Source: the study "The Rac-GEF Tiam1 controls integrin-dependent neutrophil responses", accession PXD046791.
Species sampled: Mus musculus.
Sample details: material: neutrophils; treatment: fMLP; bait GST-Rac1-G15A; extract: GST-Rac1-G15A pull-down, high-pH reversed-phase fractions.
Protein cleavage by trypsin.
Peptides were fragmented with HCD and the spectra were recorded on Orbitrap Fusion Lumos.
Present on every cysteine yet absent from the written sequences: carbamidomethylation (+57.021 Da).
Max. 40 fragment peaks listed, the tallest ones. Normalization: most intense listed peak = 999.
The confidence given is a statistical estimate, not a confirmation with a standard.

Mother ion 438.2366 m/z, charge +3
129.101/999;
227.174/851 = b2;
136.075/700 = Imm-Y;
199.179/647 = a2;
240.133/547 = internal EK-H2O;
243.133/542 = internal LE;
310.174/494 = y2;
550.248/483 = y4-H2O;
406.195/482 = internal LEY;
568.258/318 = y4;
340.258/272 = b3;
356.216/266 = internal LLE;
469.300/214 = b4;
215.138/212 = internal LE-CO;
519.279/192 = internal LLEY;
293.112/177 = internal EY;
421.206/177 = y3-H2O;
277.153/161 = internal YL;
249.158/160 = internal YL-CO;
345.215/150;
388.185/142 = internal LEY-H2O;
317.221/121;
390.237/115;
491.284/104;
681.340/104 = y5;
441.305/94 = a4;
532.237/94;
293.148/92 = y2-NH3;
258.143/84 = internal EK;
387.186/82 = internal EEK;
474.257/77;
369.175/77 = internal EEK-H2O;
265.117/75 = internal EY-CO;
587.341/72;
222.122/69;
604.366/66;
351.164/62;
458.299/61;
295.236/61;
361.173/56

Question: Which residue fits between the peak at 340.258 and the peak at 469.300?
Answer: Difference 129.042, in line with glutamate (E) (residue mass 129.043).

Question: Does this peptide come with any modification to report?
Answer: No, none to report.

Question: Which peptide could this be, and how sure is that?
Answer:
1. LLLEYLEEKY - confident